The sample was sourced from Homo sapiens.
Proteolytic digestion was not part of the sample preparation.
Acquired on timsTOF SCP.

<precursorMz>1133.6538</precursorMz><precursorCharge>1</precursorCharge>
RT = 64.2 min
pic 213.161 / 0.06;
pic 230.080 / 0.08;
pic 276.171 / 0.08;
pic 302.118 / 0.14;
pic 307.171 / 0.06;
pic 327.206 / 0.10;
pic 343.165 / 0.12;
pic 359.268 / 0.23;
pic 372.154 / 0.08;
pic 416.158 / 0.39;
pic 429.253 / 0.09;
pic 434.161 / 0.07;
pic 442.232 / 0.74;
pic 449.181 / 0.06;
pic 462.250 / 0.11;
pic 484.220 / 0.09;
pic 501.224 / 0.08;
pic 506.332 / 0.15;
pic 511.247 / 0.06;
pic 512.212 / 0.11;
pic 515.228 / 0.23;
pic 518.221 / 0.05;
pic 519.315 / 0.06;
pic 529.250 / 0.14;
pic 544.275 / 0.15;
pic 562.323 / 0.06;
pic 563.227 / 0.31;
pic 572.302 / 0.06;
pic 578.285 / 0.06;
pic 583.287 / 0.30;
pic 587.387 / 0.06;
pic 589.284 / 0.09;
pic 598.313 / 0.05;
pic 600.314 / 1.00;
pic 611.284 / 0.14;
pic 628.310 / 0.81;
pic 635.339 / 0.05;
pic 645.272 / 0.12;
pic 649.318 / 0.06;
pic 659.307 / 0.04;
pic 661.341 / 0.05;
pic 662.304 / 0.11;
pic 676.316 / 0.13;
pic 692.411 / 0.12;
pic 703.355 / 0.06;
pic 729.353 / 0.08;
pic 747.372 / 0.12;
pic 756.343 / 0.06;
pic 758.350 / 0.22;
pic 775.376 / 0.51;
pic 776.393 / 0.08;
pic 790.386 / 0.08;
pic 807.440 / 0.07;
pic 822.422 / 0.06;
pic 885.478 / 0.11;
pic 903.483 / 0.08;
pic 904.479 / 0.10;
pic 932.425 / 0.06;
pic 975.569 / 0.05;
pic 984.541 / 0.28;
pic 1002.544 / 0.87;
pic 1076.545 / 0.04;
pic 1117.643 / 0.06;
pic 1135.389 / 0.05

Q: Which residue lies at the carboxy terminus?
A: It is leucine or isoleucine (L/I).

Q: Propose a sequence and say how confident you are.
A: VINDWFKVL
Confidence in the match: confident

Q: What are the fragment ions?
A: {"b2": 213.161, "internal ND": 230.080, "internal FK": 276.171, "internal DW": 302.118, "b3": 327.206, "internal IND": 343.165, "y3": 359.268, "internal NDW": 416.158, "b4": 442.232, "internal DWF": 449.181, "internal WFK": 462.250, "y4": 506.332, "internal INDW": 529.250, "internal NDWF": 563.227, "a5": 600.314, "b5-NH3": 611.284, "b5": 628.310, "y5": 692.411, "b6-NH3": 758.350, "b6": 775.376, "y6": 807.440, "b7-H2O": 885.478, "b7": 903.483, "y7-NH3": 904.479, "b8-H2O": 984.541, "b8": 1002.544}

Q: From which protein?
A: Rho GTPase-activating protein 12 (ARHGAP12, Q8IWW6), residues 562 to 570.